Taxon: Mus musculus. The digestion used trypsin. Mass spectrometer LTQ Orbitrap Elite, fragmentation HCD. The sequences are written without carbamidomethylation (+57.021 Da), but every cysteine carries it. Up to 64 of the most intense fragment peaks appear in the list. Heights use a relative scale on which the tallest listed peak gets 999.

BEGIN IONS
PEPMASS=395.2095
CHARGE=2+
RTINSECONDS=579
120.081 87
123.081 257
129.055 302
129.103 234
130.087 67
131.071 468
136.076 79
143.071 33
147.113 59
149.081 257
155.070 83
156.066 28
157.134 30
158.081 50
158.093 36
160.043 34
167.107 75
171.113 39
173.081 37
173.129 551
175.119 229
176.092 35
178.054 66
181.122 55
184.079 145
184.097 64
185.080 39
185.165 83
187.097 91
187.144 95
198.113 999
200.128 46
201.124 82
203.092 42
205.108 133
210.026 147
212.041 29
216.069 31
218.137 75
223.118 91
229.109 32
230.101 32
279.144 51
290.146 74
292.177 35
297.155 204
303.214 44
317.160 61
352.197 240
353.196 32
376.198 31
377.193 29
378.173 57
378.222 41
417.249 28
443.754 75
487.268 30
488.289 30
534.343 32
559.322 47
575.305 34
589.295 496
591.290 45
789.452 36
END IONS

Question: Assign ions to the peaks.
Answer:
y1-NH3 158.093
a2 173.129
y1 175.119
b2 201.124
y2 290.146
y5 589.295

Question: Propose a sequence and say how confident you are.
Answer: TVGLEDR (85%) / other (15%)

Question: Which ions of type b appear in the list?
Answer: b2.

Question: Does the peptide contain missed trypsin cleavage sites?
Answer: Missed cleavages: none.